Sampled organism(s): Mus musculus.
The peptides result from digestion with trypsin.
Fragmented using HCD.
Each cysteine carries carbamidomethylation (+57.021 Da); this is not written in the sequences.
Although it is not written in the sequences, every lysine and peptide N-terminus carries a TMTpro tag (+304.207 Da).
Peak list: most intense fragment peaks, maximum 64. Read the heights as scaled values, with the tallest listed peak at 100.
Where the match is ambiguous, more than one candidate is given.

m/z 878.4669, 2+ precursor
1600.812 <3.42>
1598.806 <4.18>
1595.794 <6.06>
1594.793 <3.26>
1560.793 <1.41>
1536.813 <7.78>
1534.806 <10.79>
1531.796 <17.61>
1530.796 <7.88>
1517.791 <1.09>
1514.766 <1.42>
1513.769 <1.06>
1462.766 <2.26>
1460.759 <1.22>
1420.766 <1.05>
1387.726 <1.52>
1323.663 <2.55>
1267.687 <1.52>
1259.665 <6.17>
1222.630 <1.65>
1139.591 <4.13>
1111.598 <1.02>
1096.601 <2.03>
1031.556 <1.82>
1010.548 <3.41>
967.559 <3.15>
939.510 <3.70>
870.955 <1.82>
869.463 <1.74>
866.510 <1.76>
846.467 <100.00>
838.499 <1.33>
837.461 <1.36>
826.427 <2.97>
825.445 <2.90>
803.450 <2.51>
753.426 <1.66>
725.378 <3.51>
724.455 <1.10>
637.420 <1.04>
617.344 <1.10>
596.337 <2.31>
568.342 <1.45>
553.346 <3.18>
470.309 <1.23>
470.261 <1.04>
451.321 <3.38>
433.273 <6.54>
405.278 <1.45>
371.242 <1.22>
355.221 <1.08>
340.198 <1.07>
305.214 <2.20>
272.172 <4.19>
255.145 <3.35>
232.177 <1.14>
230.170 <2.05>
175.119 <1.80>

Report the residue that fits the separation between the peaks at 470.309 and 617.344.
Measured gap 147.035 versus residue mass 147.035: a match to methionine (M) with oxidation.

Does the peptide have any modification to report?
Yes, list oxidation on M8.

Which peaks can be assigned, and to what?
846.467 parent-CH4SO++, 433.273 b1+, 1259.665 y11-CH4SO+, 272.172 y2+, 1139.591 b7+, 939.510 b5+, 725.378 b3+, 1010.548 b6+, 255.145 y2-NH3+, 553.346 y5-CH4SO+, 967.559 y9-CH4SO+, 826.427 b4+, 1323.663 y11+, 596.337 b2+, 305.214 whole tag, 1096.601 y10-CH4SO+, 1031.556 y9+, 175.119 y1+, 866.510 y8-CH4SO+, 869.463 parent-H2O++, 753.426 y7-CH4SO+, 1222.630 b8-CH4SO+, 568.342 a2+, 405.278 a1+, 470.309 y4+, 371.242 y3+, 617.344 y5+, 1420.766 b10-CH4SO+, 1111.598 a7+

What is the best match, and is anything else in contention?
QYETLAEM[Oxidation]VVPR
Match confidence: near certain, 99%

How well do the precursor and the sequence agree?
Calculation gives m/z 878.4672, hence an error of -0.3 ppm.